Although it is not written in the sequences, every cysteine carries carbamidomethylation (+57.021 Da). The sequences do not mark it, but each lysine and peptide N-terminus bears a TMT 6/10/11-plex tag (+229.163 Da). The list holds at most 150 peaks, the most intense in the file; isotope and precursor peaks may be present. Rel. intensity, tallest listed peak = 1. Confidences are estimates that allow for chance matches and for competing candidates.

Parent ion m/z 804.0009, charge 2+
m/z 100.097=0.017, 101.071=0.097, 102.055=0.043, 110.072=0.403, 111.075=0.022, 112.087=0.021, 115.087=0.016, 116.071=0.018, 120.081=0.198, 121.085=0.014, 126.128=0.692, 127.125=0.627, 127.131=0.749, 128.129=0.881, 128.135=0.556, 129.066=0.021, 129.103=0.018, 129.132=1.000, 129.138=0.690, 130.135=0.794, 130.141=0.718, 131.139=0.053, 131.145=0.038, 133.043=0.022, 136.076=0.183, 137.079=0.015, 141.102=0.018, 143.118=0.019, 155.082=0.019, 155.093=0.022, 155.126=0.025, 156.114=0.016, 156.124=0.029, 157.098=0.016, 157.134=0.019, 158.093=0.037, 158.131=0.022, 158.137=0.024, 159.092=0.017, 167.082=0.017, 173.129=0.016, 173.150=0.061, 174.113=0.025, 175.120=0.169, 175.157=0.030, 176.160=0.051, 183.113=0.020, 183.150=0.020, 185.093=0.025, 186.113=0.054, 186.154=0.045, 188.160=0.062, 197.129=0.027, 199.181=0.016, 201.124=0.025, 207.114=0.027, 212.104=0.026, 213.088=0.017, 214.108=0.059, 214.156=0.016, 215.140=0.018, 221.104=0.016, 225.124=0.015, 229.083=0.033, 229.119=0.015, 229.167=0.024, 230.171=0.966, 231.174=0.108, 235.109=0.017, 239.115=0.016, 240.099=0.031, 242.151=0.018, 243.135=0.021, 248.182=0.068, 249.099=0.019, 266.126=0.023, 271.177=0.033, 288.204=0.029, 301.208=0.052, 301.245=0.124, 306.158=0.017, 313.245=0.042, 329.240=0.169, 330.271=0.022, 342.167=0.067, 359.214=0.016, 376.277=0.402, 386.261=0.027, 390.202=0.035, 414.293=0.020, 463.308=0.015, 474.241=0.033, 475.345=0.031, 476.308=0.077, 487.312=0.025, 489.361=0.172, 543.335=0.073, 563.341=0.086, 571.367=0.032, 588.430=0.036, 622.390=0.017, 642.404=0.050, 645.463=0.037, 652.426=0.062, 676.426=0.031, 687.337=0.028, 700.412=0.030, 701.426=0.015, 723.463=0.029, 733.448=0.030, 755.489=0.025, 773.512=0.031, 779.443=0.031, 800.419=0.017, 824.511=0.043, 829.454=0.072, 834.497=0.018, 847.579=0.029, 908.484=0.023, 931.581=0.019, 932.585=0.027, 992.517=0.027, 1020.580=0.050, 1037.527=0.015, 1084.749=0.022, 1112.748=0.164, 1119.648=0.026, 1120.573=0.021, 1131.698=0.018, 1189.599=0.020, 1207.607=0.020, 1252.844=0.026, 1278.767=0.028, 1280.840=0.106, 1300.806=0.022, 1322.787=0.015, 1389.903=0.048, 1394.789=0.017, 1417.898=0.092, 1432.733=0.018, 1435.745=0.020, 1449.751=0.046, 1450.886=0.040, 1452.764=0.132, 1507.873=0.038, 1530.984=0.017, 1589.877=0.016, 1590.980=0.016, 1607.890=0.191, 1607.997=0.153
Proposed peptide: VFSLGTGQVIK (confidence 99%)
Modified residues: only the fixed ones
Calculated mass: 1605.9860 Da
Error: +0.8 ppm
Bond coverage: 9 of 10
Organism: Homo sapiens
Neutral mass: 1605.987 Da
Residues the ladder does not order: G7-Q8
Labelled peaks:
immonium Q: 101.071
immonium F: 120.081
immonium F iso1: 121.085
tag reporter: 126.128
tag reporter: 127.125
tag reporter: 127.131
tag reporter: 128.129
tag reporter: 128.135
tag reporter: 129.132
tag reporter: 129.138
tag reporter: 130.135
tag reporter: 130.141
tag reporter: 131.139
tag reporter: 131.145
tag ion: 230.171
tag ion iso1: 231.174
a1: 301.245
b1: 329.240
y1: 376.277
b2: 476.308
y2: 489.361
b3: 563.341
y3: 588.430
b4: 676.426
b5: 733.448
y5: 773.512
b6: 834.497
y7: 931.581
y9: 1131.698
y10: 1278.767

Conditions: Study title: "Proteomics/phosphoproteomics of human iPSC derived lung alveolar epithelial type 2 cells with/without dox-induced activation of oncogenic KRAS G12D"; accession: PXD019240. Taxon: Homo sapiens. Experimental condition: strain: iPSC line with NKX2-1 GFP and SFTPC tdTomato reporters; material: iPSC-derived alveolar epithelial type 2 cells; genotype: doxycycline-inducible KRAS G12D in AAVS1; extract: whole proteome; tmt mix: doxycycline vs vehicle. The enzyme used for digestion was trypsin. The instrument used was Q Exactive HF-X. The peak lists were processed by MaxQuant, which moves fragments of known charge to their 1+ m/z.